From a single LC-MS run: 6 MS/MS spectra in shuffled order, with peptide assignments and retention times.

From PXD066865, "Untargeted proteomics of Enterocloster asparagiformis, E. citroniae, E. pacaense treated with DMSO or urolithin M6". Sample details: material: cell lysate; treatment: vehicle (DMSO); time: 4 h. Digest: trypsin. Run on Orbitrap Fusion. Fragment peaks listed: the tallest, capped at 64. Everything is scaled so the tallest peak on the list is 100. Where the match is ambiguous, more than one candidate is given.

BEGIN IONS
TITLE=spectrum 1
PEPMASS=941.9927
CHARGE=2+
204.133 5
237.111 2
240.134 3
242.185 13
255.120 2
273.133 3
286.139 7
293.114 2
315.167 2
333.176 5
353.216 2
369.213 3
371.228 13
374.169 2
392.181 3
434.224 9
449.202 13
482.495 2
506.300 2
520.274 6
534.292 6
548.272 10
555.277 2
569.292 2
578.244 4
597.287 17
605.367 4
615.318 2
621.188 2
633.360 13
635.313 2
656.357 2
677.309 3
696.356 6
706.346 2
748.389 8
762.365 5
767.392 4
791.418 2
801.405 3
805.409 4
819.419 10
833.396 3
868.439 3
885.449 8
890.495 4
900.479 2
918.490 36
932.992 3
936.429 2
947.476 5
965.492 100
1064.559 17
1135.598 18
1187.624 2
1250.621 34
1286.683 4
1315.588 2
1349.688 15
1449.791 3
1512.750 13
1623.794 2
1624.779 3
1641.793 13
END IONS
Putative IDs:
1. IKEYVDAVPTAVYTEGK - 0.99
Fragment annotation: y2 = 204.13 | b2 = 242.19 | internal VDA = 286.14 | internal EY = 293.11 | y3-H2O = 315.17 | y3 = 333.18 | b3-H2O = 353.22 | internal AVPT = 369.21 | b3 = 371.23 | internal EYV-H2O = 374.17 | internal EYV = 392.18 | y4 = 434.22 | internal YVDA = 449.20 | internal KEYV = 520.27 | b4 = 534.29 | y5 = 597.29 | a5 = 605.37 | b5 = 633.36 | y6 = 696.36 | b6 = 748.39 | y7 = 767.39 | b7-H2O = 801.41 | b7 = 819.42 | y8 = 868.44 | y16(2+) = 885.45 | a8 = 890.50 | b8-H2O = 900.48 | b8 = 918.49 | precursor-H2O(2+) = 932.99 | y9-H2O = 947.48 | y9 = 965.49 | y10 = 1064.56 | y11 = 1135.60 | b11 = 1187.62 | y12 = 1250.62 | b12 = 1286.68 | y13 = 1349.69 | y14 = 1512.75 | y15-H2O = 1623.79 | y15-NH3 = 1624.78 | y15 = 1641.79
Recorded at 85.0 min

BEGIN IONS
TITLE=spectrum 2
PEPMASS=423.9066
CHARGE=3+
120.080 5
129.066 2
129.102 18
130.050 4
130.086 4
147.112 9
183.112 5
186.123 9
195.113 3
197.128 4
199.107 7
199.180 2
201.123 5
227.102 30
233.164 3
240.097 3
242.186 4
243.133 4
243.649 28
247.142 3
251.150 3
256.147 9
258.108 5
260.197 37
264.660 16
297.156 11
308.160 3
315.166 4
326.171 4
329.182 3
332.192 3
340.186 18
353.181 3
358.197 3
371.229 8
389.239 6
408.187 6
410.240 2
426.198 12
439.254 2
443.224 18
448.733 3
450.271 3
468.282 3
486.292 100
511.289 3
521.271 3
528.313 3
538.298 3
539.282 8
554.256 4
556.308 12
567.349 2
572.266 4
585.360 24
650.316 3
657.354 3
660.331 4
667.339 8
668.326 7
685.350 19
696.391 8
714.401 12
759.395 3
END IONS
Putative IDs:
1. GKEQIEVPELK - 0.99
Fragment annotation: y1-H2O = 129.10 | y1-NH3 = 130.09 | y1 = 147.11 | b2 = 186.12 | internal VP = 197.13 | internal PE-CO = 199.11 | internal PE = 227.10 | internal EQ-H2O = 240.10 | y2-H2O = 242.19 | internal IE = 243.13 | y4(2+) = 243.65 | internal EQ = 258.11 | y2 = 260.20 | b3-H2O = 297.16 | internal EVP-H2O = 308.16 | b3 = 315.17 | internal EVP = 326.17 | internal PEL = 340.19 | y3-H2O = 371.23 | y3 = 389.24 | b4-NH3 = 426.20 | internal IEVP = 439.25 | b4 = 443.22 | y4-H2O = 468.28 | y4 = 486.29 | a5 = 528.31 | b5-H2O = 538.30 | b5-NH3 = 539.28 | b5 = 556.31 | y5-H2O = 567.35 | y5 = 585.36 | a6 = 657.35 | b6-H2O = 667.34 | b6-NH3 = 668.33 | b6 = 685.35 | y6-H2O = 696.39 | y6 = 714.40
Recorded at 70.0 min

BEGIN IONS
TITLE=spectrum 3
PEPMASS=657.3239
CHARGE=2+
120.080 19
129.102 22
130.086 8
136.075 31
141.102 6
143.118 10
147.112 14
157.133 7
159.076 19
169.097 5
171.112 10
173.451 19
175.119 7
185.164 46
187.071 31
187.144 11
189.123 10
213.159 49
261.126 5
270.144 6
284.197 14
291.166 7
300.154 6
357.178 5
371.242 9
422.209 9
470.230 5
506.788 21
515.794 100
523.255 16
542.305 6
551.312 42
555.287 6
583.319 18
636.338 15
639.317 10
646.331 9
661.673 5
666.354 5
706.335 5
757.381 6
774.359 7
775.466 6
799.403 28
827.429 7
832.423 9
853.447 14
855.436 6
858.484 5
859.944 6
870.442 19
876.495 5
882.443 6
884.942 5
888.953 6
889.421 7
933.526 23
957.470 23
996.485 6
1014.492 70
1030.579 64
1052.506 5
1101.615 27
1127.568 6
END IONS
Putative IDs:
1. DALGSAYLTMGSK - 0.99
Fragment annotation: y1-H2O = 129.10 | y1-NH3 = 130.09 | Y immonium = 136.08 | y1 = 147.11 | a2 = 159.08 | b2 = 187.07 | y3 = 291.17 | b3 = 300.15 | b4 = 357.18 | y4 = 422.21 | y9-H2O(2+) = 470.23 | y5 = 523.26 | y11-H2O(2+) = 555.29 | y6 = 636.34 | y7 = 799.40 | y8 = 870.44 | y9 = 957.47 | y10-H2O = 996.49 | y10 = 1014.49 | y11 = 1127.57
Likely interfering peptide: IVAPGTDLTVSLK (2+, m/z 657.39): b2 = 213.16 | b3 = 284.20 | y9 = 933.53 | y10 = 1030.58 | y11 = 1101.62
Recorded at 97.5 min

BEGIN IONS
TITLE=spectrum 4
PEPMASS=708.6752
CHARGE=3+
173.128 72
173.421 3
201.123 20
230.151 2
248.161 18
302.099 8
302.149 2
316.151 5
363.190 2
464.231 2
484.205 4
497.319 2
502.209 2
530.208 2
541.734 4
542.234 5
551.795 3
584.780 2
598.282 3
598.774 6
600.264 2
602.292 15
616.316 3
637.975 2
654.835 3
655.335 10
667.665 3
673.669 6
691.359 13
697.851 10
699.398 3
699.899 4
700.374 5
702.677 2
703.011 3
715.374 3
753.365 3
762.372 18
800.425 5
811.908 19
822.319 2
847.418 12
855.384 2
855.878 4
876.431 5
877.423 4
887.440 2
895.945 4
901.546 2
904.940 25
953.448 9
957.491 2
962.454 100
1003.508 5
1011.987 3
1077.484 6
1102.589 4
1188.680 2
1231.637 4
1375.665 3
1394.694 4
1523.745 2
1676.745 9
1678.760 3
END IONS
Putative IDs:
1. TVDGEVEYEVRPGTQTDTK - 0.99
Fragment annotation: a2 = 173.13 | b2 = 201.12 | y2-H2O = 230.15 | y2 = 248.16 | internal DGE = 302.10 | b3 = 316.15 | y3 = 363.19 | y4 = 464.23 | b5-H2O = 484.21 | b5 = 502.21 | y10(2+) = 551.80 | internal PGTQTD = 600.26 | y11(2+) = 616.32 | y12(2+) = 697.85 | precursor-H2O(3+) = 702.68 | precursor-NH3(3+) = 703.01 | y13-H2O(2+) = 753.37 | y13(2+) = 762.37 | y14(2+) = 811.91 | y8 = 847.42 | y15(2+) = 876.43 | y16-H2O(2+) = 895.95 | y16(2+) = 904.94 | y17-H2O(2+) = 953.45 | y17(2+) = 962.45 | y9 = 1003.51 | y18(2+) = 1011.99 | y10 = 1102.59 | y11 = 1231.64 | y12 = 1394.69 | y13 = 1523.75
Recorded at 63.9 min

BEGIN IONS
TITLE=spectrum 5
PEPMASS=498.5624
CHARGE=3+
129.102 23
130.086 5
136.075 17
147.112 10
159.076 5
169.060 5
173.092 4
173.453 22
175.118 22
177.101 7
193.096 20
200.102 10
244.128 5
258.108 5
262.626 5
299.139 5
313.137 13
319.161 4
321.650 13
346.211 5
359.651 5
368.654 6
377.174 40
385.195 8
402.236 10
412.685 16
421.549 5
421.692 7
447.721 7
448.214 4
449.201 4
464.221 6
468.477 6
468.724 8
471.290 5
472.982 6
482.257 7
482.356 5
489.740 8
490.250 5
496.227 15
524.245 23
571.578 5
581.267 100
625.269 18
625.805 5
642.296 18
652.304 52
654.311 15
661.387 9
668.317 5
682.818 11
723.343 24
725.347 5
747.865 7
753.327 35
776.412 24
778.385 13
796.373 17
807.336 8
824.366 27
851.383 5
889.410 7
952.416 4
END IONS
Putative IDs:
1. EGGNREQAAGFSDR - 0.99
Fragment annotation: a2 = 159.08 | b2-H2O = 169.06 | y1 = 175.12 | internal QA = 200.10 | internal EQ = 258.11 | y4(2+) = 262.63 | b6-H2O(2+) = 313.14 | y3 = 377.17 | internal GGNR = 385.20 | b8-H2O(2+) = 412.69 | b8(2+) = 421.69 | b5-H2O = 496.23 | y4 = 524.25 | y5 = 581.27 | b6-H2O = 625.27 | y11(2+) = 625.81 | y6 = 652.30 | y12(2+) = 654.31 | y13(2+) = 682.82 | y7 = 723.34 | b7-H2O = 753.33 | b8-H2O = 824.37 | b10-H2O = 952.42
Recorded at 35.9 min

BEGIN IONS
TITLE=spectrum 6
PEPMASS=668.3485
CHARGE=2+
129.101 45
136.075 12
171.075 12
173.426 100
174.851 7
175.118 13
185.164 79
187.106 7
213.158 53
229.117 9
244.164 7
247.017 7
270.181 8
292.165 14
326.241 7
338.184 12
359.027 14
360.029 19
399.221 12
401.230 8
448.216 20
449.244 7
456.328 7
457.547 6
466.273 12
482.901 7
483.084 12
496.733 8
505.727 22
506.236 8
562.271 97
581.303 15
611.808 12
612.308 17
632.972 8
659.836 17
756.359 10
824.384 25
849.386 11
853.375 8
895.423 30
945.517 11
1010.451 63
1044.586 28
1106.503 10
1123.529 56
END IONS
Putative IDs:
1. LVIDANEDKYR - 0.99
Fragment annotation: Y immonium = 136.08 | y1 = 175.12 | a2 = 185.16 | b2 = 213.16 | internal ID = 229.12 | internal KY = 292.17 | b3 = 326.24 | y2 = 338.18 | internal VIDA = 399.22 | y7(2+) = 448.22 | y3-NH3 = 449.24 | y3 = 466.27 | y8(2+) = 505.73 | y9(2+) = 562.27 | y4 = 581.30 | y10(2+) = 611.81 | y10(2+) 13C = 612.31 | precursor-NH3(2+) = 659.84 | y6 = 824.38 | y7 = 895.42 | y8 = 1010.45 | y9-NH3 = 1106.50 | y9 = 1123.53
Recorded at 61.6 min